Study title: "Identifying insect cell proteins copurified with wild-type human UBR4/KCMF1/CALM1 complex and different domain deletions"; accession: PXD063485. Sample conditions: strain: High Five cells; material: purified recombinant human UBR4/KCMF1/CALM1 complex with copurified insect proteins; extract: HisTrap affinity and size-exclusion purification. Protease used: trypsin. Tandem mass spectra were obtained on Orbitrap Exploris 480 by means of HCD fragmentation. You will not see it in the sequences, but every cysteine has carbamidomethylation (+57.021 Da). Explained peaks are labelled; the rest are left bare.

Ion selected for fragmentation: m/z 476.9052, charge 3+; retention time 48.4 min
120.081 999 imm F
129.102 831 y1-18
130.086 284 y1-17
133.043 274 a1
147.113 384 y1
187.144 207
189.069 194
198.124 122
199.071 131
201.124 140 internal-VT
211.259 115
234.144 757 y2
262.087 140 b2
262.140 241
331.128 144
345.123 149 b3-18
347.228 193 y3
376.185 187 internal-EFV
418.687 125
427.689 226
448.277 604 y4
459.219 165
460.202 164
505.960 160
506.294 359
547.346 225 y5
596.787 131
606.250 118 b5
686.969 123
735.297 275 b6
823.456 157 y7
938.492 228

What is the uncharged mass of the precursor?
1427.694 Da, found by subtracting 1.00728 from the m/z and multiplying the difference by 3.

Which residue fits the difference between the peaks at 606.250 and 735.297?
Subtraction gives 129.047, which matches the residue mass of glutamate (E) (129.043).

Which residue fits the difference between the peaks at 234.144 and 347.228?
Observed 113.084, residue mass 113.084, matched to leucine or isoleucine (L/I).

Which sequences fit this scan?
CTTKDEFVTLSK
Estimated confidence: very high
Close rivals: none

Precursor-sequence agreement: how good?
The calculated m/z equals 476.9062; accordingly, the error equals -2.0 ppm.

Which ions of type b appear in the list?
b2, b5 and b6.